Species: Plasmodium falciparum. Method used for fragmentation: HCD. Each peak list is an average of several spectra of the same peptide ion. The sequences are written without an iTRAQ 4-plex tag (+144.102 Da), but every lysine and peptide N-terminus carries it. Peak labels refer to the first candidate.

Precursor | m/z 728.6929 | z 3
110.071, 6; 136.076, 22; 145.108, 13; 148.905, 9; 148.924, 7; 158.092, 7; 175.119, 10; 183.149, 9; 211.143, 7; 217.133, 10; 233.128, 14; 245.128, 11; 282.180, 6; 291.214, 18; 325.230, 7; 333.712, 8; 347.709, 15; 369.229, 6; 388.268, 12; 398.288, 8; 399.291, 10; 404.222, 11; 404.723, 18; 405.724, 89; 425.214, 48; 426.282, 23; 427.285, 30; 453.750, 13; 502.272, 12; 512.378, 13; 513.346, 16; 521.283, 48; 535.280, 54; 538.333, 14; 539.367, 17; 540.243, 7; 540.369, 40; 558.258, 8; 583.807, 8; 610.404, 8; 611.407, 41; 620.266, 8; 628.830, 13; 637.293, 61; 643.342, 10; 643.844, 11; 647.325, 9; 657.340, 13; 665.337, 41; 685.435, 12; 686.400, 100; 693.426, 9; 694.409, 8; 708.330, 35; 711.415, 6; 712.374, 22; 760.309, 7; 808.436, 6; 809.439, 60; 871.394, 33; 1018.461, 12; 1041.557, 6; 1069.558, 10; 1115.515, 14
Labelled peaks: 175.119 -> y1 +R | 425.214 -> y3 +SY | 540.243 -> y4 +D | 637.293 -> y5 +P | 708.330 -> y6 +A | 871.394 -> y7 +Y | 1018.461 -> y8 +F | 1115.515 -> y9 +P | 558.258 -> y9 2+ | 694.409 -> b3 +YNK | 347.709 -> b3 2+ | 809.439 -> b4 +D | 453.750 -> b5 2+ +P | 1069.558 -> b6 +Y | 535.280 -> b6 2+ | 583.807 -> b7 2+ +P | 657.340 -> b8 2+ +F | 158.092 -> y1-NH3 | 620.266 -> y5-NH3 | 1041.557 -> a6 | 502.272 -> internal NKD | 136.076 -> immonium Y | 145.108 -> tag ion
First choice: YNKDPYPFYAPDSYR
Probability: 99%
Elemental formula: C98[13C]6H142N22[15N]2O28
Calculated mass: 2183.0567 Da
Share of listed intensity explained: 38%